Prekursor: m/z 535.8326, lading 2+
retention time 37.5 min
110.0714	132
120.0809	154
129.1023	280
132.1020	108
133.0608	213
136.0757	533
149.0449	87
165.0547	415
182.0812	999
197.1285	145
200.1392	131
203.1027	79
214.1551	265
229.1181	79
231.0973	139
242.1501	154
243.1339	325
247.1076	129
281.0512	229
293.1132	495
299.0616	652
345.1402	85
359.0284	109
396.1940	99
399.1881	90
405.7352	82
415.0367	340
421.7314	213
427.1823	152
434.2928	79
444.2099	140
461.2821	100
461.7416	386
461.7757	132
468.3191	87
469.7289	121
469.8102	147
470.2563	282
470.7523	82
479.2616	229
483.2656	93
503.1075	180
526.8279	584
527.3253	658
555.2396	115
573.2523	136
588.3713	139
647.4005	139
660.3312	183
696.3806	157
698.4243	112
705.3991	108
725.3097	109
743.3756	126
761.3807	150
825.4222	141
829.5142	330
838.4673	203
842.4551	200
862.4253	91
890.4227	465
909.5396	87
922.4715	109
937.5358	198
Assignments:
132.1020: y1 +L
588.3713: y5
829.5142: y7 +LQ
242.1501: b2 +QI
243.1339: y2-H2O
698.4243: y6-H2O
461.2821: b8-H2O^2+
461.7757: b8-NH3^2+
214.1551: a2
526.8279: prec-H2O^2+
527.3253: prec-NH3^2+
Putative peptide: QILQKAKEL (more likely than not)

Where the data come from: The sample material stems from Homo sapiens. Sample details: extract: HLA-I bound peptides (immunoprecipitation). Measurement was carried out with no protease digestion. Acquired on Orbitrap Fusion Lumos with HCD.